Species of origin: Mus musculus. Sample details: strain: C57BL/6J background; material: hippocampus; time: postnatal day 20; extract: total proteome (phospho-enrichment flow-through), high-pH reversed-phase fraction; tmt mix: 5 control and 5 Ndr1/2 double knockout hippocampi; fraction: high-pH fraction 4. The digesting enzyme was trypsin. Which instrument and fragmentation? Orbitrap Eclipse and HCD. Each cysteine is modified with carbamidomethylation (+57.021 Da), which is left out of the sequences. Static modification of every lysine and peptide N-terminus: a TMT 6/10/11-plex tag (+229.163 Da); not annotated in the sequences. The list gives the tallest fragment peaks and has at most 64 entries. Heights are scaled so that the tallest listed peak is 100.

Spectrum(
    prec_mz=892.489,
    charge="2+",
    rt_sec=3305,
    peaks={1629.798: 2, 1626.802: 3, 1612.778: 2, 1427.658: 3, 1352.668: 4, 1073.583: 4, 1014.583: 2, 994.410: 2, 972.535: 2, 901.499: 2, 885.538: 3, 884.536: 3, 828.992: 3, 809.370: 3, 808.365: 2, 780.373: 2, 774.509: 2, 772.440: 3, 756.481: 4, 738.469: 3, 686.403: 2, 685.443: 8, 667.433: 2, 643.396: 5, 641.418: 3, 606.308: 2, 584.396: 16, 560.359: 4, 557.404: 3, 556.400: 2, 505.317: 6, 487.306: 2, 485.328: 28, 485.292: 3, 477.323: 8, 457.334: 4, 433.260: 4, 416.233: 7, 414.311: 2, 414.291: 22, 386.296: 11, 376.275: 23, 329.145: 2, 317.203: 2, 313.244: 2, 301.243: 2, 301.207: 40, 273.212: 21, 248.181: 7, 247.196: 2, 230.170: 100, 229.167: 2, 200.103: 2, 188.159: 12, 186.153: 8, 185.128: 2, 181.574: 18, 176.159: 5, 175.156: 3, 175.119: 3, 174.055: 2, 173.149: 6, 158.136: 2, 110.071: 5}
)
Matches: {"AIAVTAQEM[+15.9949]M[+15.9949]TK": "99%"}
Formula: C70[13C]8H136N16[15N]2O24S2
Calculated mass: 1782.9625 Da
Share of listed intensity explained: 66%
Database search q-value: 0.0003
Source protein: Talin 2 (Tln2, A0A1L1SQ51)
Protein's organism: Mus musculus
Residues the ladder does not order: E8-M10
Explained peaks:
230.17  whole tag
301.21  b1
485.33  b3
376.28  y1
414.29  b2
273.21  a1
584.40  b4
386.30  a2
685.44  b5
477.32  y2
560.36  y3-64
1352.67  y10-18
457.33  a3
756.48  b6
738.47  b6-18
885.54  b7 isotope
884.54  b7
556.40  a4
185.13  int IA
200.10  int AQ
667.43  b5-18
329.15  int AQE